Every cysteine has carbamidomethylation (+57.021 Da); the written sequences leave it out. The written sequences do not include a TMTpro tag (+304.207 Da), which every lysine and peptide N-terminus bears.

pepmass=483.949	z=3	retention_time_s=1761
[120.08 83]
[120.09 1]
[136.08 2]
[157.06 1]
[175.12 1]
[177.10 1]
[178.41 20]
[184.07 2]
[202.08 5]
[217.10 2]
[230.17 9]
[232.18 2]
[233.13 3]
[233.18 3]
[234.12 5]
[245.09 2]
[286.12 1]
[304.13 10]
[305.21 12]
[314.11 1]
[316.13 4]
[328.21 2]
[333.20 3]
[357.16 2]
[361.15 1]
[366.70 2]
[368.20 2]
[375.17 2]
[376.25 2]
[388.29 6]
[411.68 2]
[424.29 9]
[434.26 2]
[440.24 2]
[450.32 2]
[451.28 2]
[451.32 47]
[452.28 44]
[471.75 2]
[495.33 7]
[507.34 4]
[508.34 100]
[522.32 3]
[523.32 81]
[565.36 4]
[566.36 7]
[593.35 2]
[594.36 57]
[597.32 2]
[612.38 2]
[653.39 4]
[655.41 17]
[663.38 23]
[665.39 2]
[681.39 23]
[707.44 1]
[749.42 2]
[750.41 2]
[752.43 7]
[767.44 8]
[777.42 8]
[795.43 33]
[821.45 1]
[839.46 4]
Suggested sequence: FAASNFGK
Certainty: confident, 99%
Mods: only the fixed ones
Monoisotopic mass: 1448.8273 Da
Explained intensity: 82%
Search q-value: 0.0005
Residues the ladder does not order: none
Marked peaks: 120.08 -> imm. F; 184.07 -> internal SN-18; 202.08 -> internal SN; 305.21 -> tag ion; 328.21 -> y3^2; 424.29 -> a1; 451.32 -> y1; 452.28 -> b1; 495.33 -> a2; 508.34 -> y2; 523.32 -> b2; 566.36 -> a3; 594.36 -> b3; 653.39 -> a4; 655.41 -> y3; 663.38 -> b4-18; 681.39 -> b4; 752.43 -> y4-17; 767.44 -> a5; 777.42 -> b5-18; 795.43 -> b5; 839.46 -> y5-17

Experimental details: Species: Homo sapiens. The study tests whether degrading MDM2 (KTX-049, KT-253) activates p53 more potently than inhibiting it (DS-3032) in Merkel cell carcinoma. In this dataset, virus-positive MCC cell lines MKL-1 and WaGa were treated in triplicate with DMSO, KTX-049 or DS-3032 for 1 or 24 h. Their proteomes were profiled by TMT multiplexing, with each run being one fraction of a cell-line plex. Cleaved with trypsin. The peptide ions were fragmented by HCD; the mass spectrometer was Orbitrap Fusion Lumos.